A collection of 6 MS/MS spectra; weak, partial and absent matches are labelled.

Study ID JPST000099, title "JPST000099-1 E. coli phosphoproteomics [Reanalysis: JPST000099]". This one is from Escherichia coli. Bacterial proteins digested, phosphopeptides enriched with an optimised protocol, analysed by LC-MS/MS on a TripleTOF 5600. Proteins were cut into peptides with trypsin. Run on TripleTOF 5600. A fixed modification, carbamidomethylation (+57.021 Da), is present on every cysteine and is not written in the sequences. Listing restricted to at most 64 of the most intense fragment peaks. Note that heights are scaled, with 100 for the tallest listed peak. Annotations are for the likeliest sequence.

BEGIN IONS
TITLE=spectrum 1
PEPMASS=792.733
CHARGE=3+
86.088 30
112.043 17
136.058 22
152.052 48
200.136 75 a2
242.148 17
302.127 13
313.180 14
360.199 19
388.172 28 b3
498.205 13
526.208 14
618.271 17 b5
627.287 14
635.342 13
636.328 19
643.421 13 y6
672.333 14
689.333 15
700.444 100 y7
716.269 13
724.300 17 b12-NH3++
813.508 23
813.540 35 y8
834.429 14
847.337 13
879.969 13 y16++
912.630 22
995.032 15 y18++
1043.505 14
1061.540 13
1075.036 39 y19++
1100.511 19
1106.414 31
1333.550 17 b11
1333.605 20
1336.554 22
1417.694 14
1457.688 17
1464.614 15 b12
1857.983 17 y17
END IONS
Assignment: NICMVYAHNDDMVIGAIQAIK
Assignment confidence: 0.90
Modifications: only the fixed ones; Molecular formula: C102H166N28O31S3; Theoretical neutral mass: 2375.1436 Da; Cleavages seen: 9 of 20; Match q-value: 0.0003; Observed mass: 2375.177 Da

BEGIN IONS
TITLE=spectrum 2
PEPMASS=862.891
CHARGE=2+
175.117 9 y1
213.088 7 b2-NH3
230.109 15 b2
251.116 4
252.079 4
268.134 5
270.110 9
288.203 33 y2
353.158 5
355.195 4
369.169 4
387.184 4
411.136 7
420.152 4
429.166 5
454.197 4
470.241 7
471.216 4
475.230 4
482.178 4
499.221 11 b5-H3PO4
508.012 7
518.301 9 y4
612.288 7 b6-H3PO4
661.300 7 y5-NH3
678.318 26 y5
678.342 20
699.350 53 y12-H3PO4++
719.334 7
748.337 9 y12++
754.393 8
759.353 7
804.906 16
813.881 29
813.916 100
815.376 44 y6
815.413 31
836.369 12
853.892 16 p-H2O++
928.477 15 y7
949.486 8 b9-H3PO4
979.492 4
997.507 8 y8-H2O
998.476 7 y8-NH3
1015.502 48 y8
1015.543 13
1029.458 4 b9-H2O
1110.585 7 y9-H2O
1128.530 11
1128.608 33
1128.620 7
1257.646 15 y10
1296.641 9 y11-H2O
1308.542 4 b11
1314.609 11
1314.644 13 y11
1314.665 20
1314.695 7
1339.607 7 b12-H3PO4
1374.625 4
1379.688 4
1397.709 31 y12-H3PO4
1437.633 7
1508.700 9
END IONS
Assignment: TQT[+79.9663]GELSIHCTELR
Assignment confidence: 0.99
Modifications: phosphorylation on T3; Molecular formula: C67H114N21O28PS; Theoretical neutral mass: 1723.7601 Da; Cleavages seen: 11 of 13; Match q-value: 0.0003; Observed mass: 1723.767 Da

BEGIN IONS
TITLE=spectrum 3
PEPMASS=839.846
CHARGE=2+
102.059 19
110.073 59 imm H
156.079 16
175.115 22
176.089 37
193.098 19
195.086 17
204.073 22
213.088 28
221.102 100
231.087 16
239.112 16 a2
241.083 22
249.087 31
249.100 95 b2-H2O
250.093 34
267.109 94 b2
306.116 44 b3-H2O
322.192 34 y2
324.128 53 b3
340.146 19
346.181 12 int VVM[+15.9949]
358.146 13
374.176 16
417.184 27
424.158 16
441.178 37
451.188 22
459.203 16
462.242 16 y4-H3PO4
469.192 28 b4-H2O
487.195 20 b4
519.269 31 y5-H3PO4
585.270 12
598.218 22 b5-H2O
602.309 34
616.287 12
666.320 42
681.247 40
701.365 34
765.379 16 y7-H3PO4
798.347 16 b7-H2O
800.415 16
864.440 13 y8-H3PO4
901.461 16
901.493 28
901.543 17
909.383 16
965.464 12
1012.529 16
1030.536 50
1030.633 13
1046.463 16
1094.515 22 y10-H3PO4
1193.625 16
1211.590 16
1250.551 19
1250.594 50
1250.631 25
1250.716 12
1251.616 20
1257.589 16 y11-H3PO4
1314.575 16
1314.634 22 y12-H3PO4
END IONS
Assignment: EHGYETVVM[+15.9949]GAS[+79.9663]FR
Assignment confidence: 0.99
Modifications: oxidation on M9 and phosphorylation on S12; Molecular formula: C69H104N19O26PS; Theoretical neutral mass: 1677.6858 Da; Cleavages seen: 4 of 13; Observed mass: 1677.677 Da

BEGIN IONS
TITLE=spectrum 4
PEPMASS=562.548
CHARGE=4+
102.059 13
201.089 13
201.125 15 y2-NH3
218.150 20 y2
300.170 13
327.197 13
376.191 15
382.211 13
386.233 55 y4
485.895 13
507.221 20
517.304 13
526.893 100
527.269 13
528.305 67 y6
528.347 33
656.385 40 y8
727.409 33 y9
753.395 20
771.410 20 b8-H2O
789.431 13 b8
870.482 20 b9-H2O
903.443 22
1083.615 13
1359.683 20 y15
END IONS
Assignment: VSTGSLIMVFEVAGEAGAAAPAAK
Assignment confidence: 0.90
Modifications: none; Molecular formula: C99H163N25O32S; Theoretical neutral mass: 2246.1617 Da; Cleavages seen: 7 of 23; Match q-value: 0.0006; Observed mass: 2246.163 Da

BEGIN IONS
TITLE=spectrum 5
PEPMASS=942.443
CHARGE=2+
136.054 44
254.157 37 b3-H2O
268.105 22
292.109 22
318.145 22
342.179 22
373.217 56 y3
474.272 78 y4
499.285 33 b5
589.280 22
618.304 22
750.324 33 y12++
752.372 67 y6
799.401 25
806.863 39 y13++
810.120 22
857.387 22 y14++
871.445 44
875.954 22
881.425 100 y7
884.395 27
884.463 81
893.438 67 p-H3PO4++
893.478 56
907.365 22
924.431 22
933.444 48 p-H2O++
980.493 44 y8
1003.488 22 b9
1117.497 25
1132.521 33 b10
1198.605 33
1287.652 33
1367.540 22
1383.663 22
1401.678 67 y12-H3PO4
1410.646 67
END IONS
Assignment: GITINTS[+79.9663]HVEYDTPTR
Assignment confidence: 0.65
Alternative assignments: GITINT[+79.9663]SHVEYDTPTR (0.25)
The fragments leave the site open.
Observed mass: 1882.871 Da

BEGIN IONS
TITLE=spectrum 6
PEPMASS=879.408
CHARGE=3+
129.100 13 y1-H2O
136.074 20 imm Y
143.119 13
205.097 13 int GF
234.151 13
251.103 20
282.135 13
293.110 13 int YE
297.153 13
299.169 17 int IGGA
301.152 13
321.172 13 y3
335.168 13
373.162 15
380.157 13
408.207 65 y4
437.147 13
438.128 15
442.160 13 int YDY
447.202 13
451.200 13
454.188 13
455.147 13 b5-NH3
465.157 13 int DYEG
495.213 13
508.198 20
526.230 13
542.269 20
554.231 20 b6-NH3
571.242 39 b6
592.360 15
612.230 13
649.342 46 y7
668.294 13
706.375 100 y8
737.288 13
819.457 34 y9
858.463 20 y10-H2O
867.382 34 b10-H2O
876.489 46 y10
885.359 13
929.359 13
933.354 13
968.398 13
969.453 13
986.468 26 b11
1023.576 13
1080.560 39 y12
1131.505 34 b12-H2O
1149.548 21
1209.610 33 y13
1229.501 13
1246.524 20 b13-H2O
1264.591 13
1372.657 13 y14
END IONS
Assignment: QNGDGVGGSITYDYEGFGIGGAISSSK
Assignment confidence: 0.75
Alternative assignments: QNGDGVGGSITYDYEGFGIGAAVSSSK (0.10)
Different peptides fit this precursor.
Observed mass: 2635.202 Da